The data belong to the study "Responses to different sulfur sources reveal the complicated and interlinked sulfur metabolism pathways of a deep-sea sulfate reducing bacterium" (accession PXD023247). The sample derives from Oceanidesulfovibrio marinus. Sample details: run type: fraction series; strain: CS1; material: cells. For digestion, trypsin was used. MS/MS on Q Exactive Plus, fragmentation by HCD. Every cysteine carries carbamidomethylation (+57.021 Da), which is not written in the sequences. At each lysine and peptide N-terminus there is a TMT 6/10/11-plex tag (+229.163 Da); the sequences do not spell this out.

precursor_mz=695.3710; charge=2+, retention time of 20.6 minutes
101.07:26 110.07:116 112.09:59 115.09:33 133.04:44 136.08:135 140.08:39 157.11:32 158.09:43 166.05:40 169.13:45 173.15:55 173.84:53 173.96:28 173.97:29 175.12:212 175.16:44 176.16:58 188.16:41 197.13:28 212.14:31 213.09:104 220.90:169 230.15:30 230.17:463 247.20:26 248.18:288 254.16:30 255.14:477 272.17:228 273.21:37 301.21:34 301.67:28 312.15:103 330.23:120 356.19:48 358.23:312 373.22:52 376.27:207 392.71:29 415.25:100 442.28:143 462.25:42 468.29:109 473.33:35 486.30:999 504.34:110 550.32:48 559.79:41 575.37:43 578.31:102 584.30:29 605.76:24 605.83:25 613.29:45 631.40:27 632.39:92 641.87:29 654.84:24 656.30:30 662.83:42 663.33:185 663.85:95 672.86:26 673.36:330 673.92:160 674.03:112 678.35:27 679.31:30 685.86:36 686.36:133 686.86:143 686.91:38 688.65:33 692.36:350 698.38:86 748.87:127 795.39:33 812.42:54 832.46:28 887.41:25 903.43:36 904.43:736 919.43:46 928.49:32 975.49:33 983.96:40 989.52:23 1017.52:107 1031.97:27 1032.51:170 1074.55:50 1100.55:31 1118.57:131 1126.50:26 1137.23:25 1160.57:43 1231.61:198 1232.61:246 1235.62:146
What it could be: {"QGYNPDLTPR": 0.99}
PTMs: only the fixed ones; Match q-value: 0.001; Protein match: ABC transporter substrate-binding protein (DQK91_19555, A0A6P1ZEQ2); Protein positions: 324-333; Observed mass: 1388.727 Da; Residues the ladder does not order: P5-D6
Labelled peaks: 486.30 -> y4 | 904.43 -> b6 | 255.14 -> y2-NH3 | 230.17 -> whole tag | 692.36 -> b4 | 358.23 -> b1 | 272.17 -> y2 | 175.12 -> y1 | 1032.51 -> y9 | 686.86 -> p-NH3 2+ | 136.08 -> immonium Y | 686.36 -> p-H2O 2+ | 1118.57 -> b8 | 330.23 -> a1 | 468.29 -> y4-H2O | 1017.52 -> b7 | 213.09 -> int(PD) | 578.31 -> b3 | 415.25 -> b2 | 698.38 -> y6 | 112.09 -> immonium R-NH3 | 812.42 -> y7 | 373.22 -> y3 | 550.32 -> a3 | 356.19 -> y3-NH3 | 158.09 -> y1-NH3 | 975.49 -> y8 | 157.11 -> y1-H2O | 1100.55 -> b8-H2O | 254.16 -> y2-H2O | 584.30 -> y5-NH3 | 101.07 -> immonium Q | 887.41 -> b6-NH3 | 989.52 -> a7